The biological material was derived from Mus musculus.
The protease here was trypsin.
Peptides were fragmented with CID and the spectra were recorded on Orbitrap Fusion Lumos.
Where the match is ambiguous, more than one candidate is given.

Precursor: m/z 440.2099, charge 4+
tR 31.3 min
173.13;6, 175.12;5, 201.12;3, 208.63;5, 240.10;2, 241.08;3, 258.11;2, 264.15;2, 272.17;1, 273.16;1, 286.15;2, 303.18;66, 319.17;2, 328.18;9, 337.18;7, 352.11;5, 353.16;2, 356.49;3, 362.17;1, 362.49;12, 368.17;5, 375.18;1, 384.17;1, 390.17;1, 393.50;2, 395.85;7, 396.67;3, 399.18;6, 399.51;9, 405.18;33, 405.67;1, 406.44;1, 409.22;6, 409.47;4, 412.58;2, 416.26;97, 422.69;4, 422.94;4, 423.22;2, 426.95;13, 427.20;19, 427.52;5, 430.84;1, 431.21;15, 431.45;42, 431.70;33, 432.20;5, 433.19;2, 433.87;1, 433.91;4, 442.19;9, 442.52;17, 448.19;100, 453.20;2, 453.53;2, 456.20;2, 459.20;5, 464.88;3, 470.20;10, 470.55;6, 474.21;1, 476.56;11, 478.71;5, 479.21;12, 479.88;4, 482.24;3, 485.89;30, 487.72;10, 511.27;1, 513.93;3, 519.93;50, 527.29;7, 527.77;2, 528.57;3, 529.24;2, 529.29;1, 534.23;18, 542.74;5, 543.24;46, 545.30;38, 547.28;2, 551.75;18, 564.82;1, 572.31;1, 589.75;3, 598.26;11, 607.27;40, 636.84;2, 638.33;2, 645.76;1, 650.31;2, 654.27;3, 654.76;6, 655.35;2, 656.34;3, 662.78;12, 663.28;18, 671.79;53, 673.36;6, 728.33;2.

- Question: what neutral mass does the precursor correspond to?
  1756.810 Da, which is the difference m/z − 1.00728 multiplied by 4.

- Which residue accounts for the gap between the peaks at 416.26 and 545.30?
  The separation is 129.04, consistent with glutamate (E) at residue mass 129.04.

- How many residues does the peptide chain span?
  13 residues in total.

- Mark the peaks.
  y1 +R = 175.12 | y2 +Q = 303.18 | y3 +I = 416.26 | y3²⁺ = 208.63 | y4 +E = 545.30 | y4²⁺ = 273.16 | y5 +Q = 673.36 | y5²⁺ = 337.18 | b6²⁺ = 405.67 | b7²⁺ +F = 479.21 | b8²⁺ +Q = 543.24 | b8³⁺ = 362.49 | b9²⁺ +Q = 607.27 | b9³⁺ = 405.18 | b10²⁺ +E = 671.79 | b10³⁺ = 448.19 | b11²⁺ +I = 728.33 | b11³⁺ = 485.89 | b12³⁺ +Q = 528.57 | y2-NH3 = 286.15 | y4-H2O = 527.29 | y4-H2O²⁺ = 264.15 | y5-H2O = 655.35 | y5-NH3 = 656.34 | y5-H2O²⁺ = 328.18 | b6-H2O²⁺ = 396.67 | b7-H2O²⁺ = 470.20 | b8-H2O²⁺ = 534.23 | b9-H2O²⁺ = 598.26 | b10-H2O²⁺ = 662.78 | internal QE-H2O = 240.10 | internal QE = 258.11

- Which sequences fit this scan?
  EHEREEFQQEIQR
Confidence in the match: firm

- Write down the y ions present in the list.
  y1, y2, y3, y4 and y5.